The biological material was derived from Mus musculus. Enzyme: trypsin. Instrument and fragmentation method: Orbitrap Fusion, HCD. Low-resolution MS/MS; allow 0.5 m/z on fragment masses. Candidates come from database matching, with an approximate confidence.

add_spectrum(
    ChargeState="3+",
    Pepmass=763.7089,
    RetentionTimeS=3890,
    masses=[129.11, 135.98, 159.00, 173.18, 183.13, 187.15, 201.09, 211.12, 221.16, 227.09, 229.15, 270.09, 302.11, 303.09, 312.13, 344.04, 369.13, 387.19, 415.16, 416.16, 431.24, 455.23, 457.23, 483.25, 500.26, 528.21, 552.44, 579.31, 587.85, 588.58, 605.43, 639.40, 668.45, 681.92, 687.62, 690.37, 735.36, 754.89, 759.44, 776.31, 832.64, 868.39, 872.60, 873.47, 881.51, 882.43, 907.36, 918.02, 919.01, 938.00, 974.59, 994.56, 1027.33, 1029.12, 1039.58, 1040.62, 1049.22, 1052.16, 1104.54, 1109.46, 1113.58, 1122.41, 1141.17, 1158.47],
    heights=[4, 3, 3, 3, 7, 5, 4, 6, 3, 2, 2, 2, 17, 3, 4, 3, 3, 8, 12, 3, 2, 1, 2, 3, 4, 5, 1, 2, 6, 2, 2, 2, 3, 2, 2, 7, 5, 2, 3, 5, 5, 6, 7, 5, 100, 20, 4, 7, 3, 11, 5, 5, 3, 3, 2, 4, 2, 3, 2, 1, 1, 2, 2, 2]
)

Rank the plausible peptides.
ADDLLPLGDQTQDGDFGSRLR 0.99

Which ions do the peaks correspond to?
159.00 is a2, 187.15 is b2, 302.11 is b3, 387.19 is a4, 415.16 is b4, 416.16 is b4 13C, 500.26 is a5, 528.21 is b5, 690.37 is y12++, 735.36 is y6, 776.31 is y14++, 881.51 is y16++, 907.36 is y8, 938.00 is y17++, 994.56 is y18++, 1052.16 is y19++

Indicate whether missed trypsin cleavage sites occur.
Total missed: 1 (after R19).

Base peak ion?
That peak, m/z 881.51, is y16++: the last 16 residues (PLGDQTQDGDFGSRLR), charge 2+.

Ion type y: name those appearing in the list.
y6, y8, y12, y14, y16, y17, y18 and y19.